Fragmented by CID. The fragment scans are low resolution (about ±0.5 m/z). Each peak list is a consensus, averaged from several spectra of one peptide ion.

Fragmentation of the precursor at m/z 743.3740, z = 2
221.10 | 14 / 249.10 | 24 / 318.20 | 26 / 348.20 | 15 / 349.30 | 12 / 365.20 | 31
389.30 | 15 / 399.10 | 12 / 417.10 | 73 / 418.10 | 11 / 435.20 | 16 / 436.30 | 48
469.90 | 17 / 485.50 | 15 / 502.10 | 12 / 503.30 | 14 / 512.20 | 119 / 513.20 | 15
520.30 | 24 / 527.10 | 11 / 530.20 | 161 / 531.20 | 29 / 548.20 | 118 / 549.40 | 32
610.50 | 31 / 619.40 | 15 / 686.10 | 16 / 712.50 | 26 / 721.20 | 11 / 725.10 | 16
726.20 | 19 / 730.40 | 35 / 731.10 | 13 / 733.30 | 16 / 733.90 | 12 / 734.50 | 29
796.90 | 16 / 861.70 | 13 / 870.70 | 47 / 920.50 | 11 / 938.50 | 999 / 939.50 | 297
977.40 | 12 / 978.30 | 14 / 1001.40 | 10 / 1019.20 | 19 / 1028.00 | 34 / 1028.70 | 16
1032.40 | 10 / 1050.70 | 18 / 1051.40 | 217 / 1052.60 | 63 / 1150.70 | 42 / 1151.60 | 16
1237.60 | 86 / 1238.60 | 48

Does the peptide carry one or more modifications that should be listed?
No reportable modification.

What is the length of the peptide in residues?
13 residues long.

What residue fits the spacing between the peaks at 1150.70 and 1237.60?
The distance between the peaks is 86.90, which fits the residue mass of serine (S), 87.03.

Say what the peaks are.
436.30 → y(4)
712.50 → y(6)
938.50 → y(8)
1051.40 → y(9)
1150.70 → y(10)
1237.60 → y(11)
249.10 → b(2)
548.20 → b(5)
610.50 → y(11)-H2O^2+
318.20 → b(3)-H2O
417.10 → b(4)-H2O
530.20 → b(5)-H2O
520.30 → a(5)
734.50 → precursor-H2O^2+
418.10 → b(4)-H2O M+1
531.20 → b(5)-H2O M+1
939.50 → y(8) M+1
1052.60 → y(9) M+1
1151.60 → y(10) M+1
1238.60 → y(11) M+1

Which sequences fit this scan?
TFSVLPEYLSCAR
Confidence in the match: 0.99

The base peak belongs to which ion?
m/z: 938.50 | Ion: y(8) | Description: the last 8 residues (PEYLSCAR), charge 1+

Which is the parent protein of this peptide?
Ovalbumin-related protein Y (SERPINB14B, P01014), residues 111 to 123.

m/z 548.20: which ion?
At m/z 548.20 the ion is b(5), which denotes the first 5 residues (TFSVL), charge 1+.